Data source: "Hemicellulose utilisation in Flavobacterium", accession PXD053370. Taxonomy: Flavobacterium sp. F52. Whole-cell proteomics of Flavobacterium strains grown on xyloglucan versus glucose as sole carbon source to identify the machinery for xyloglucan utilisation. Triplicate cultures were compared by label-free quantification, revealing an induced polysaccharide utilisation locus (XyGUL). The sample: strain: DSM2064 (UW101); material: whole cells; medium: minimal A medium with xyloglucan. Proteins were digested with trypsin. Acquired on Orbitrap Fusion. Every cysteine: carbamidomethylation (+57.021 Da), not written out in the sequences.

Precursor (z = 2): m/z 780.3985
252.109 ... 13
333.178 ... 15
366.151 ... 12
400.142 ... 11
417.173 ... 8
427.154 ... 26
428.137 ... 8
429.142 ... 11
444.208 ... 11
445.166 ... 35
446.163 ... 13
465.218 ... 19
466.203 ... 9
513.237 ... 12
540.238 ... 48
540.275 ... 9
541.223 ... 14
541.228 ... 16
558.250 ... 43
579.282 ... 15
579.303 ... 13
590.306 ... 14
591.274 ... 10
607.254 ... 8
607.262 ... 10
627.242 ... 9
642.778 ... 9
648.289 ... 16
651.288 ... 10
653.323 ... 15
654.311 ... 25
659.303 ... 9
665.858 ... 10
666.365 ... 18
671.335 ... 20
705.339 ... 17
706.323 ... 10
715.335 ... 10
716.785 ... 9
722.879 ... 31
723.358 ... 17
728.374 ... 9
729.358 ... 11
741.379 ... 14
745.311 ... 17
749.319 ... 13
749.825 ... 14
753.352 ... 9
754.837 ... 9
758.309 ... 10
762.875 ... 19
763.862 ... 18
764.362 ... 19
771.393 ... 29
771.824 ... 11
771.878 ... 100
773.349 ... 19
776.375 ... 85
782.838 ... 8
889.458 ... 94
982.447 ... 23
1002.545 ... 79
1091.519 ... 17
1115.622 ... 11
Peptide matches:
#1 DNNTLLIADEKADK	0.99
Molecular formula: C65H110N18O26
Precursor mass error: -0.9 ppm
Intensity explained: 58%
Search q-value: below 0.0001
Marked peaks:
ion	m/z
y3	333.18
a4	417.17
b4-18	427.15
b4-17	428.14
int. ADEK	444.21
b4	445.17
b5-18	540.24
b5-17	541.22
b5	558.25
y5	590.31
b6-18	653.32
b6-17	654.31
y12^2	665.86
b6	671.34
y6	705.34
y13^2	722.88
prec-18^2	771.39
prec-17^2	771.88
y7	776.38
y8	889.46
y9	1002.55
y10	1115.62